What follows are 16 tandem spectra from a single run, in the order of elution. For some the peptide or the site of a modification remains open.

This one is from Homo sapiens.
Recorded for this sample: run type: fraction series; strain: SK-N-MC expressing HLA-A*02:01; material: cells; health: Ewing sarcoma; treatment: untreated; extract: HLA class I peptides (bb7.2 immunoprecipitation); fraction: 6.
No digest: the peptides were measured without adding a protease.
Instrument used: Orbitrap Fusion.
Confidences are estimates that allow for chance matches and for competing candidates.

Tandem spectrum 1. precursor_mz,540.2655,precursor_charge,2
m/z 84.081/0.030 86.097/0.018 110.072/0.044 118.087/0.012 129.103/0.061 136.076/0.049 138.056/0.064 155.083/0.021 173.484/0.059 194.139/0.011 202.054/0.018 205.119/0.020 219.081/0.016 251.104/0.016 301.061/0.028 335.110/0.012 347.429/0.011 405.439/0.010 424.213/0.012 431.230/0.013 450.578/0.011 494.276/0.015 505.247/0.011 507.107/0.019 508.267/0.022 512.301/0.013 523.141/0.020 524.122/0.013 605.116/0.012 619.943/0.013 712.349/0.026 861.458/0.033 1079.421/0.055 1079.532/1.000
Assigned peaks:
m/z 84.08: Imm-K-NH3
m/z 86.10: Imm-L/I
m/z 110.07: Imm-H
m/z 118.09: y1
m/z 136.08: Imm-Y
m/z 155.08: b2-CH4SO
m/z 205.12: y2
m/z 219.08: b2
m/z 431.23: y7 2+
m/z 505.25: y4
m/z 508.27: parent-CH4SO 2+
m/z 712.35: b6
m/z 861.46: y7
m/z 1079.53: parent
Peptide: AM[+15.9949]KDIHYSV, probability 0.90
Chemical formula: C47H74N12O15S
Precursor error: +4.4 ppm
Intensity explained: 74%
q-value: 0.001
Source protein: Ribosome maturation protein SBDS (SBDS, Q9Y3A5)
Taxon: Homo sapiens

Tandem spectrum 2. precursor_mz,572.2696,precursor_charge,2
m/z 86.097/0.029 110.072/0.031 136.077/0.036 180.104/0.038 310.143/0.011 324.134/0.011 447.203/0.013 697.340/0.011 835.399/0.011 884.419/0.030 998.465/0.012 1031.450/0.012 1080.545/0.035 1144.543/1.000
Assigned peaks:
m/z 86.10: Imm-L/I
m/z 110.07: Imm-H
m/z 136.08: Imm-Y
m/z 310.14: y3
m/z 447.20: y4
m/z 697.34: b6
Peptide: LM[+15.9949]GEHIHYGA, probability 0.60

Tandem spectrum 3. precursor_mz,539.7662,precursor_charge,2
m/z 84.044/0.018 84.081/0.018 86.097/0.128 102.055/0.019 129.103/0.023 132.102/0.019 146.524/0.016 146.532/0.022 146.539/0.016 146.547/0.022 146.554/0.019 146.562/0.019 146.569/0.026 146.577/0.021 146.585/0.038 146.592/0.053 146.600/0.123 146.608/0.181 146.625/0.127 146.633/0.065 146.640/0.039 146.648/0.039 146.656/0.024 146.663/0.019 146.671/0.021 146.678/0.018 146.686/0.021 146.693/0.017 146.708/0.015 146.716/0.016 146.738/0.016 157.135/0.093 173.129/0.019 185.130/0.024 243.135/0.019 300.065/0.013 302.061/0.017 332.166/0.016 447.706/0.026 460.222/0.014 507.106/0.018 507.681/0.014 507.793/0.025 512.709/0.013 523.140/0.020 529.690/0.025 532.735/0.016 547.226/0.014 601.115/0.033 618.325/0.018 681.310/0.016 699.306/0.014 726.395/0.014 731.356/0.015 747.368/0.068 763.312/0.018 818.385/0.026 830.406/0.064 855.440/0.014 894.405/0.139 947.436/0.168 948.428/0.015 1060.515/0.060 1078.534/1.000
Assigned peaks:
m/z 84.04: Imm-E-H2O
m/z 86.10: Imm-L/I
m/z 102.06: Imm-E
m/z 132.10: y1
m/z 157.14: a2
m/z 185.13: b2
m/z 243.14: y2-H2O
m/z 332.17: b3
m/z 447.71: y7 2+
m/z 618.33: y5
m/z 731.36: b6
m/z 747.37: y6
m/z 818.39: b7
m/z 830.41: y7-CH4SO
m/z 894.41: y7
m/z 947.44: b8
m/z 1078.53: parent
Peptide: ALM[+15.9949]ERNSEL, probability 0.99
Chemical formula: C43H75N13O17S
Precursor error: +5.0 ppm
Intensity explained: 57%
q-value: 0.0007
Source protein: Myomegalin (PDE4DIP, Q5VU43)
Taxon: Homo sapiens

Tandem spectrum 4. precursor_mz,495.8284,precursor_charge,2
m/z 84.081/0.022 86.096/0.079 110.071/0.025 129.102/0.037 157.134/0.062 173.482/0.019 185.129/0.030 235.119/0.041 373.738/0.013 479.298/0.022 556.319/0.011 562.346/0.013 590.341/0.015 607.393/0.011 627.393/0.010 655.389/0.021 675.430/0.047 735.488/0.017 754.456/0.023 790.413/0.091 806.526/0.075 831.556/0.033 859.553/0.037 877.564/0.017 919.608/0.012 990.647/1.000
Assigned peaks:
m/z 84.08: Imm-K-NH3
m/z 86.10: Imm-L/I
m/z 110.07: Imm-H
m/z 157.13: a2
m/z 185.13: b2
m/z 373.74: b7 2+
m/z 479.30: y4
m/z 607.39: y5
m/z 735.49: y6
m/z 806.53: y7
m/z 831.56: a8
m/z 859.55: b8
m/z 919.61: y8
m/z 990.65: parent
Peptide: ALAKKPHII, probability 0.99
Chemical formula: C47H83N13O10
Precursor error: +3.7 ppm
Intensity explained: 81%
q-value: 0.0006
Source protein: Probable ATP-dependent RNA helicase DDX47 (DDX47, Q9H0S4)
Taxon: Homo sapiens

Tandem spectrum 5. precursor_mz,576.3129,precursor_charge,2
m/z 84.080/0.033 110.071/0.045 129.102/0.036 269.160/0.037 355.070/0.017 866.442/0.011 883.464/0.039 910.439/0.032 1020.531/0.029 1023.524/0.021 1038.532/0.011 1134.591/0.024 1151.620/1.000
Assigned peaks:
m/z 84.08: Imm-K-NH3
m/z 110.07: Imm-H
m/z 269.16: y2
m/z 866.44: b8-NH3
m/z 883.46: b8
m/z 910.44: y8
m/z 1020.53: b9
m/z 1023.52: y9
m/z 1151.62: parent
Peptide: KLDNGNLQHL, probability 0.90
Chemical formula: C49H82N16O16
Precursor error: +1.5 ppm
Intensity explained: 93%
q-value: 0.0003
Source protein: Vascular cell adhesion protein 1 (VCAM1, P19320)
Taxon: Homo sapiens

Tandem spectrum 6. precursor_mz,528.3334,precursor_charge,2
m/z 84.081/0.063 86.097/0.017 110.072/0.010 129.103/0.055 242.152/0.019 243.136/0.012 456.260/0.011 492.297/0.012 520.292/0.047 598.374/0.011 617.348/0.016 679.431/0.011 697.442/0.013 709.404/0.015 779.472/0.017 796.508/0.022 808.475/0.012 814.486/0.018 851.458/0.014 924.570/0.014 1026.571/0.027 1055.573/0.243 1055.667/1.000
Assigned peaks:
m/z 84.08: Imm-K-NH3
m/z 86.10: Imm-L/I
m/z 242.15: y2-H2O
m/z 243.14: y2-NH3
m/z 598.37: b5
m/z 679.43: b6-H2O
m/z 697.44: b6
m/z 796.51: b7
m/z 814.49: y7
m/z 924.57: b8
m/z 1055.67: parent
Peptide: KINNKVVQL, probability 0.90
Chemical formula: C47H86N14O13
Precursor error: +2.2 ppm
Intensity explained: 71%
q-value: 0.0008
Source protein: Structural maintenance of chromosomes protein 1A (SMC1A, Q14683)
Taxon: Homo sapiens

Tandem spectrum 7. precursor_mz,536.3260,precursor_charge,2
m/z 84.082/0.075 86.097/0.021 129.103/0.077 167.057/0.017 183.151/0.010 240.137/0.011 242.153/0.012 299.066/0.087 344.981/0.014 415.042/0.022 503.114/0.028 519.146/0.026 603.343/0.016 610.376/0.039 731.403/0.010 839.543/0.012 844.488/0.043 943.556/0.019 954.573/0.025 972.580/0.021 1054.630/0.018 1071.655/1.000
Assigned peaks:
m/z 84.08: Imm-K-NH3
m/z 86.10: Imm-L/I
m/z 603.34: y5
m/z 731.40: y6
m/z 839.54: b7
m/z 844.49: y7
m/z 943.56: y8
m/z 954.57: b8
m/z 1071.66: parent
Peptide: KVIQKLEDV, probability 0.90
Chemical formula: C48H86N12O15
Precursor error: +3.6 ppm
Intensity explained: 76%
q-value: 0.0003
Source protein: Trinucleotide repeat-containing gene 18 protein (TNRC18, O15417)
Taxon: Homo sapiens

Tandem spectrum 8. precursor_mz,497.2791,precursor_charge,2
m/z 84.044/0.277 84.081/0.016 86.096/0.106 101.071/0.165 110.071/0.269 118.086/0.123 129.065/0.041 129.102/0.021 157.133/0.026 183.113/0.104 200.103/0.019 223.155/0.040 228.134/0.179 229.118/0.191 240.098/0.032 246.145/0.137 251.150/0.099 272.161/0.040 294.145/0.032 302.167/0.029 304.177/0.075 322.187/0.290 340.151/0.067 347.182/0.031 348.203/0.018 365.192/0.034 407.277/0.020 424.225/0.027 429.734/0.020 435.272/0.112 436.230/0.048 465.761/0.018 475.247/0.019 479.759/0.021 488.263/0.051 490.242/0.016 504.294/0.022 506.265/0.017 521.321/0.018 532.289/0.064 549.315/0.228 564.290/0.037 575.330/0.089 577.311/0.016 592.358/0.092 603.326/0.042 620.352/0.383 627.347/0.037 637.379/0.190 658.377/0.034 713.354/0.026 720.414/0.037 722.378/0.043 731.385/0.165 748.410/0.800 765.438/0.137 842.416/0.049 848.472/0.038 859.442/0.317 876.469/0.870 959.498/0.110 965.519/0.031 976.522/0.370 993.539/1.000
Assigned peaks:
m/z 84.04: Imm-Q-NH3
m/z 86.10: Imm-L/I
m/z 101.07: Imm-Q
m/z 110.07: Imm-H
m/z 118.09: y1
m/z 157.13: a2
m/z 200.10: int AQ
m/z 223.16: int LH-CO
m/z 228.13: y2-H2O
m/z 229.12: y2-NH3
m/z 246.15: y2
m/z 251.15: int LH
m/z 302.17: b6-NH3 2+
m/z 304.18: b3-H2O
m/z 322.19: b3
m/z 365.19: int HLN
m/z 407.28: a4
m/z 429.73: b8-H2O 2+
m/z 435.27: b4
m/z 436.23: int HLNA
m/z 521.32: a5
m/z 532.29: b5-NH3
m/z 549.32: b5
m/z 592.36: a6
m/z 603.33: b6-NH3
m/z 620.35: b6
m/z 720.41: a7
m/z 731.39: b7-NH3
m/z 748.41: b7
m/z 848.47: a8
m/z 859.44: b8-NH3
m/z 876.47: b8
Peptide: ALHLNAQQV, probability 0.99
Chemical formula: C43H72N14O13
Precursor error: +3.3 ppm
Intensity explained: 66%
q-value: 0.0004
Source protein: GPI ethanolamine phosphate transferase 3, catalytic subunit (PIGO, Q8TEQ8)
Taxon: Homo sapiens

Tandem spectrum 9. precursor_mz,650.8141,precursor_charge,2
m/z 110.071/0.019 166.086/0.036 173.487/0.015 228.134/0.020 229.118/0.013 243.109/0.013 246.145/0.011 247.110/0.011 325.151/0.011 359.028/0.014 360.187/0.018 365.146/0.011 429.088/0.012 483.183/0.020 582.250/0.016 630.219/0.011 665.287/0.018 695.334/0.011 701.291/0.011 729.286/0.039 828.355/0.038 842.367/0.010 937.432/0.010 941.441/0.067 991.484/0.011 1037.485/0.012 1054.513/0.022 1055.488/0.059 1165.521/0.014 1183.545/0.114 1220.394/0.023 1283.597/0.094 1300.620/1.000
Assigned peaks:
m/z 110.07: Imm-H
m/z 228.13: y2-H2O
m/z 229.12: y2-NH3
m/z 246.15: y2
m/z 247.11: b2
m/z 360.19: y3
m/z 365.15: b6 2+
m/z 483.18: int DETH
m/z 665.29: b6-CH4SO
m/z 701.29: a6
m/z 729.29: b6
m/z 828.36: b7
m/z 941.44: b8
m/z 991.48: b9-CH4SO
m/z 1054.51: y9
m/z 1055.49: b9
m/z 1165.52: b10-H2O
m/z 1183.55: b10
m/z 1300.62: parent
Peptide: VM[+15.9949]DETHVINQV, probability 0.99
Chemical formula: C54H89N15O20S
Precursor error: +0.6 ppm
Intensity explained: 84%
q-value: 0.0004
Source protein: Actin-related protein 6 (ACTR6, Q9GZN1)
Taxon: Homo sapiens

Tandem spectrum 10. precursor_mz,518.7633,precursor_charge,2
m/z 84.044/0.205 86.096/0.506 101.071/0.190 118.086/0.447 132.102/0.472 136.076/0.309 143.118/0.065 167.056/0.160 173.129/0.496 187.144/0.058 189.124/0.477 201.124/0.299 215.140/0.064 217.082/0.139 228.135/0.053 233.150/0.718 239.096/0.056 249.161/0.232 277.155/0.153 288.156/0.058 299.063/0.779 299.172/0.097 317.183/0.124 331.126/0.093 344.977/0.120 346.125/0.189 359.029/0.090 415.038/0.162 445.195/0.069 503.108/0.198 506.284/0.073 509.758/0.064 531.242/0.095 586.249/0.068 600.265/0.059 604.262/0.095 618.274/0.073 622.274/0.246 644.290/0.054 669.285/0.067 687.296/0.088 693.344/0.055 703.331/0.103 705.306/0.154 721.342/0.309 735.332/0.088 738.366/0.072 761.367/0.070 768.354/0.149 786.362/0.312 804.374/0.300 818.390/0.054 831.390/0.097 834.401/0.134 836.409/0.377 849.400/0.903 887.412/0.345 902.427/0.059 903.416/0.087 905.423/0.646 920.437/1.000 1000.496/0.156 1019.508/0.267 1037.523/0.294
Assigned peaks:
m/z 84.04: Imm-Q-NH3
m/z 86.10: Imm-L/I
m/z 101.07: Imm-Q
m/z 132.10: y1
m/z 173.13: a2
m/z 201.12: b2
m/z 215.14: y2-H2O
m/z 233.15: y2
m/z 288.16: b3
m/z 331.13: int SDQ
m/z 506.28: y5
m/z 509.76: parent-H2O 2+
m/z 531.24: b5
m/z 600.27: b6-H2O
m/z 618.27: b6
m/z 687.30: b7-H2O
m/z 705.31: b7
m/z 786.36: b8-H2O
m/z 804.37: b8
m/z 818.39: y8-H2O
m/z 836.41: y8
m/z 887.41: b9-H2O
m/z 905.42: b9
Peptide: SLSDQSSVTL, probability 0.99
Chemical formula: C42H73N11O19
Precursor error: +3.5 ppm
Intensity explained: 41%
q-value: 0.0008
Source protein: Transmembrane protein 131 (TMEM131, Q92545)
Taxon: Homo sapiens
Probable second peptide in the scan: YLSEEVQAV (2+), giving y1 118.09, y2 189.12, b2 277.16, y3 317.18, b5 622.27, b6 721.34, y7 761.37, b7 849.40, b8 920.44

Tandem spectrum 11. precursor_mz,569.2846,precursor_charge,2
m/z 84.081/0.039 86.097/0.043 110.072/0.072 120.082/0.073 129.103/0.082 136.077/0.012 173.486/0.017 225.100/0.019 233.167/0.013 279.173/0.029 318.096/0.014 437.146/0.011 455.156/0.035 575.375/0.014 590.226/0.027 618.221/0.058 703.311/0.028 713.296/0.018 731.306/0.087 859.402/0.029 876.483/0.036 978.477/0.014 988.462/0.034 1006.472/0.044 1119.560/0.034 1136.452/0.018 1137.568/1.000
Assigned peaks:
m/z 84.08: Imm-K-NH3
m/z 86.10: Imm-L/I
m/z 110.07: Imm-H
m/z 120.08: Imm-F
m/z 136.08: Imm-Y
m/z 225.10: b2
m/z 279.17: y2
m/z 318.10: int SDD
m/z 437.15: b4-H2O
m/z 455.16: b4
m/z 590.23: a5
m/z 618.22: b5
m/z 703.31: a6
m/z 713.30: b6-H2O
m/z 731.31: b6
m/z 859.40: b7
m/z 978.48: a8
m/z 988.46: b8-H2O
m/z 1006.47: b8
m/z 1137.57: parent
Peptide: HSDDYIKFL, probability 0.99
Chemical formula: C53H76N12O16
Precursor error: +3.9 ppm
Intensity explained: 89%
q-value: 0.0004
Source protein: Histone deacetylase 1 (HDAC1, Q13547)
Taxon: Homo sapiens

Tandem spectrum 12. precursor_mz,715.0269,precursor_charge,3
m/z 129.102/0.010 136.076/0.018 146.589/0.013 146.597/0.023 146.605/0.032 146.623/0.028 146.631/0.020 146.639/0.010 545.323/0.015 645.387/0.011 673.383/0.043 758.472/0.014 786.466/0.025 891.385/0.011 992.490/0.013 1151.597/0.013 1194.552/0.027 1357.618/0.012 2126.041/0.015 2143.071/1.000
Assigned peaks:
m/z 136.08: Imm-Y
m/z 545.32: b4
m/z 645.39: a5
m/z 673.38: b5
m/z 758.47: a6
m/z 786.47: b6
m/z 992.49: y9
m/z 1151.60: b9
m/z 1194.55: y11
m/z 1357.62: y12
m/z 2143.07: parent
Peptide: RLFQQIYSDGSDEVKRAM, probability 0.90
Chemical formula: C92H147N27O30S
Precursor error: +2.8 ppm
Intensity explained: 88%
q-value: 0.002
Source protein: Protein SGT1 homolog (SUGT1, Q9Y2Z0)
Taxon: Homo sapiens

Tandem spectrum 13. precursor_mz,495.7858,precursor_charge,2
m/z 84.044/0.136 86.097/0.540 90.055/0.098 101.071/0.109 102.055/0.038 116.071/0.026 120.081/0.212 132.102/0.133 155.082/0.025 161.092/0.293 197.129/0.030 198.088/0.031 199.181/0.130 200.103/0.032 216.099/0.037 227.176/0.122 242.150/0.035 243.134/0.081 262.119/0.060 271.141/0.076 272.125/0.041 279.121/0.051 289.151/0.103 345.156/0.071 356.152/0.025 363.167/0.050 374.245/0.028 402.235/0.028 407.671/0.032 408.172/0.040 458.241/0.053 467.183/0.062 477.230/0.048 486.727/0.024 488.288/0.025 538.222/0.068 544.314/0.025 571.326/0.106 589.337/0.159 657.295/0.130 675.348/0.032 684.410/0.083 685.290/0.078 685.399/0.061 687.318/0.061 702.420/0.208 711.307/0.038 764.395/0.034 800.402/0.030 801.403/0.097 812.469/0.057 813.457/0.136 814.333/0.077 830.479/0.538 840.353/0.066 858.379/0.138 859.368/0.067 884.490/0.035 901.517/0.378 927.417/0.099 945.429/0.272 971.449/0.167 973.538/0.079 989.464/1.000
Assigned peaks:
m/z 84.04: Imm-Q-NH3
m/z 86.10: Imm-L/I
m/z 90.06: y1
m/z 101.07: Imm-Q
m/z 120.08: Imm-F
m/z 161.09: y2
m/z 198.09: int NT-H2O
m/z 199.18: a2
m/z 200.10: int QA
m/z 216.10: int NT
m/z 227.18: b2
m/z 242.15: int IQ
m/z 262.12: int FN
m/z 271.14: y3-H2O
m/z 272.13: y3-NH3
m/z 289.15: y3
m/z 345.16: int FNT-H2O
m/z 363.17: int FNT
m/z 374.25: b3
m/z 402.24: y4
m/z 488.29: b4
m/z 571.33: b5-H2O
m/z 589.34: b5
m/z 684.41: b6-H2O
m/z 685.40: b6-NH3
m/z 702.42: b6
m/z 764.40: y7
m/z 812.47: b7-H2O
m/z 813.46: b7-NH3
m/z 830.48: b7
m/z 884.49: b8-NH3
m/z 901.52: b8
Peptide: LLFNTIQAA, probability 0.99
Chemical formula: C46H75N11O13
Precursor error: +2.5 ppm
Intensity explained: 56%
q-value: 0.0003
Source protein: Actin-related protein 2 (ACTR2, P61160)
Taxon: Homo sapiens

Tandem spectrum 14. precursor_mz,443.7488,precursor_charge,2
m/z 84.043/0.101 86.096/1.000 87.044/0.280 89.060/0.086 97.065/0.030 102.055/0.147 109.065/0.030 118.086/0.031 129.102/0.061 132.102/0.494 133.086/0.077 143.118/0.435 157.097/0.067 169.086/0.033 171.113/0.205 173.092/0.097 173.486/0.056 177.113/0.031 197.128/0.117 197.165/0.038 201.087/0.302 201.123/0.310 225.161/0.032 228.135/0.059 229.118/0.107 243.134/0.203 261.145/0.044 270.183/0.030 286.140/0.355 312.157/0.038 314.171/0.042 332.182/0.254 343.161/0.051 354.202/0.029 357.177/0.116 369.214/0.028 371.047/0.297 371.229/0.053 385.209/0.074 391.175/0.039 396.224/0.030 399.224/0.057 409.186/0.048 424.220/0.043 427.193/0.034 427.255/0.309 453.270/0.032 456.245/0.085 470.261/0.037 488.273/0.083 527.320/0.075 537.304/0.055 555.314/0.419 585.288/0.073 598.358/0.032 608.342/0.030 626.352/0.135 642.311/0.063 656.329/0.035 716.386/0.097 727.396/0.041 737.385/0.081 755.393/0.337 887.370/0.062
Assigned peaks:
m/z 84.04: Imm-E-H2O
m/z 86.10: Imm-L/I
m/z 102.06: Imm-E
m/z 129.10: int GV-CO
m/z 132.10: y1
m/z 143.12: a2
m/z 157.10: int GV
m/z 171.11: b2
m/z 173.09: int AE-CO
m/z 201.09: int AE
m/z 201.12: int LD-CO
m/z 228.14: int GVA
m/z 229.12: int LD
m/z 243.13: y2-H2O
m/z 261.15: y2
m/z 270.18: int IGV
m/z 286.14: b3
m/z 314.17: y3-H2O
m/z 332.18: y3
m/z 357.18: int GVAE
m/z 371.23: a4
m/z 385.21: int DIGV
m/z 399.22: b4
m/z 456.25: b5
m/z 470.26: y5-H2O
m/z 488.27: y5
m/z 527.32: a6
m/z 537.30: b6-H2O
m/z 555.31: b6
m/z 598.36: a7
m/z 608.34: b7-H2O
m/z 626.35: b7
m/z 716.39: y7
m/z 727.40: a8
m/z 737.39: b8-H2O
m/z 755.39: b8
Peptide: GLDIGVAEI, probability 0.99
Chemical formula: C39H67N9O14
Precursor error: +2.6 ppm
Intensity explained: 75%
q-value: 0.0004
Source protein: Zinc finger protein 318 (ZNF318, Q5VUA4)
Taxon: Homo sapiens

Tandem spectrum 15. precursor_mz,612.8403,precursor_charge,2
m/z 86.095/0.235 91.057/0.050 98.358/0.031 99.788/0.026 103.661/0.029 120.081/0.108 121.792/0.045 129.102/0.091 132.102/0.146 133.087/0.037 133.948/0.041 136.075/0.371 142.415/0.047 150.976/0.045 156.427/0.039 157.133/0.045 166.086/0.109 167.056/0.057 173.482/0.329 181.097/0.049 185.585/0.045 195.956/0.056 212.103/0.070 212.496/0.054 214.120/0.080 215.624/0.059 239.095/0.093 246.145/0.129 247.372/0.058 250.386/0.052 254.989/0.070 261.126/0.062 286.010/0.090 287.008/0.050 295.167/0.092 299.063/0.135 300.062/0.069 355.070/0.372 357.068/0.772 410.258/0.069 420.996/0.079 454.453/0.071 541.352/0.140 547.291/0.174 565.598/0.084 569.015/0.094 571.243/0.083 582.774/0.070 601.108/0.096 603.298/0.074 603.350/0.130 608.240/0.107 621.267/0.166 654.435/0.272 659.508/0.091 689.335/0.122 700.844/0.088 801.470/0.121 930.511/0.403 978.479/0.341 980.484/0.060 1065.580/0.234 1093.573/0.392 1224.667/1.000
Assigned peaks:
m/z 86.10: Imm-L/I
m/z 132.10: y1
m/z 136.08: Imm-Y
m/z 295.17: y2
m/z 410.26: b3-H2O
m/z 541.35: b4
m/z 547.29: b8 2+
m/z 571.24: y4
m/z 654.44: b5
m/z 801.47: b6
m/z 930.51: b7
m/z 1065.58: a8
m/z 1093.57: b8
m/z 1224.67: parent
Peptide: KLWIIM[+15.9949]EYL, probability 0.99
Chemical formula: C60H93N11O14S
Precursor error: +3.0 ppm
Intensity explained: 42%
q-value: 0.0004

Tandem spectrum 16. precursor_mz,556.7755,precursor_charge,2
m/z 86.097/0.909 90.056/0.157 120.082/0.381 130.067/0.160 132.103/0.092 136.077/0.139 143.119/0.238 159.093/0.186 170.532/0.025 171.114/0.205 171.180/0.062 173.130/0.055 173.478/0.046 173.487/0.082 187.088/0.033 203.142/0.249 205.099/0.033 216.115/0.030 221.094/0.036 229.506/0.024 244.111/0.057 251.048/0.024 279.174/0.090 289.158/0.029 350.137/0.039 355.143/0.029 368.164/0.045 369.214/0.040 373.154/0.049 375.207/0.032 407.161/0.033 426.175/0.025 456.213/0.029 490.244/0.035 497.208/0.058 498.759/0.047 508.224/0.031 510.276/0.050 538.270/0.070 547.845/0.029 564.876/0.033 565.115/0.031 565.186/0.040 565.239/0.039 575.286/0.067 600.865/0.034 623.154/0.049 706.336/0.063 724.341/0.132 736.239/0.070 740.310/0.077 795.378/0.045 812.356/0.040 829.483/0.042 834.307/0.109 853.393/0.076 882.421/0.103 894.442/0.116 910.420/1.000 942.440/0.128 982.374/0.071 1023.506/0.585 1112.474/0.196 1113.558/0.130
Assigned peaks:
m/z 86.10: Imm-L/I
m/z 90.06: y1
m/z 120.08: Imm-F
m/z 136.08: Imm-Y
m/z 143.12: a2
m/z 159.09: Imm-W
m/z 171.11: b2
m/z 203.14: y2
m/z 205.10: int FG
m/z 216.12: int GW-CO
m/z 221.09: int GY
m/z 244.11: int GW
m/z 350.14: int GYE
m/z 355.14: int EGW-H2O
m/z 368.16: int FGY
m/z 373.15: int EGW
m/z 375.21: b4
m/z 407.16: int GYEG
m/z 497.21: int FGYE
m/z 510.28: a5
m/z 538.27: b5
m/z 575.29: y5
m/z 706.34: b7-H2O
m/z 724.34: b7
m/z 795.38: y7
m/z 882.42: a8
m/z 910.42: b8
m/z 942.44: y8
m/z 1023.51: b9
Peptide: AVFGYEGWLA, probability 0.99
Chemical formula: C55H73N11O14
Precursor error: +2.3 ppm
Intensity explained: 71%
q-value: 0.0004
Source protein: Non-selective voltage-gated ion channel VDAC2 (VDAC2, P45880)
Taxon: Homo sapiens